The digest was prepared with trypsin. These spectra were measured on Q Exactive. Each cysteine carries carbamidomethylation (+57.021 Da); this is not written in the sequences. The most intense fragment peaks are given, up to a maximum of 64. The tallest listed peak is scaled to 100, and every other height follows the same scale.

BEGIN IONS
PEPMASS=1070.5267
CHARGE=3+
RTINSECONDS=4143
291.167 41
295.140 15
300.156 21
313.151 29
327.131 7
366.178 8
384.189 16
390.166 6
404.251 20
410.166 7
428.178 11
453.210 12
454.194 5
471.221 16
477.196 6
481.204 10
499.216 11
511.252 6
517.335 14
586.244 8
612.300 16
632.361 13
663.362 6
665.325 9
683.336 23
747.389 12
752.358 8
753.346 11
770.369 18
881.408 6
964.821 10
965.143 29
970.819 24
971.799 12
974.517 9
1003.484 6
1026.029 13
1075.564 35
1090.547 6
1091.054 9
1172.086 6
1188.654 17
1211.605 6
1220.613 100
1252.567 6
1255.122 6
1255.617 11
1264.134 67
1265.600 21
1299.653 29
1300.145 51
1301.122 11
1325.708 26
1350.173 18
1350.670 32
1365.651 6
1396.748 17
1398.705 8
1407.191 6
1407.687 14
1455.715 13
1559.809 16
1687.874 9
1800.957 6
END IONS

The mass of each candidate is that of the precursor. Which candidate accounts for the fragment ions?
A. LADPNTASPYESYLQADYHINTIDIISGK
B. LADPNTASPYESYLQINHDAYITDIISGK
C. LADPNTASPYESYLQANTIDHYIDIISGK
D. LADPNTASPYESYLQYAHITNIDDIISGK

Final answer: D, LADPNTASPYESYLQYAHITNIDDIISGK. Series b and y, matched ions: 21 for A, 21 for B, 21 for C and 28 for D.

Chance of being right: 99%
Fragment assignments: y21++ at 1220.613, y22++ at 1264.134, y23++ isotope at 1300.145, y3 at 291.167, y10 at 1075.564, y24++ isotope at 1350.670, y23++ at 1299.653, internal PNT at 313.151, y12 at 1325.708, y26+++ at 970.819, b7 at 683.336, b3 at 300.156, y4 at 404.251, y24++ at 1350.173, b8 at 770.369, y13 at 1396.748, y11 at 1188.654, y14 at 1559.809, b6 at 612.300, internal PNTA at 384.189, internal PNTAS at 471.221, internal PNT-H2O at 295.140, y5 at 517.335, y25++ isotope at 1407.687, y6 at 632.361, y26++ at 1455.715, y18++ at 1026.029, y7 at 747.389, b8-NH3 at 753.346, internal DPNT at 428.178, y22-NH3++ at 1255.617, y15 at 1687.874, y9 at 974.517, b7-H2O at 665.325, y19++ isotope at 1091.054, b8-H2O at 752.358, internal DPN at 327.131, y20++ at 1172.086, y25++ at 1407.191, internal PYE at 390.166, b5 at 511.252, y12++ at 663.362, internal SPYE at 477.196, y16 at 1800.957, y22-H2O++ at 1255.122, y21-H2O++ at 1211.605, y19++ at 1090.547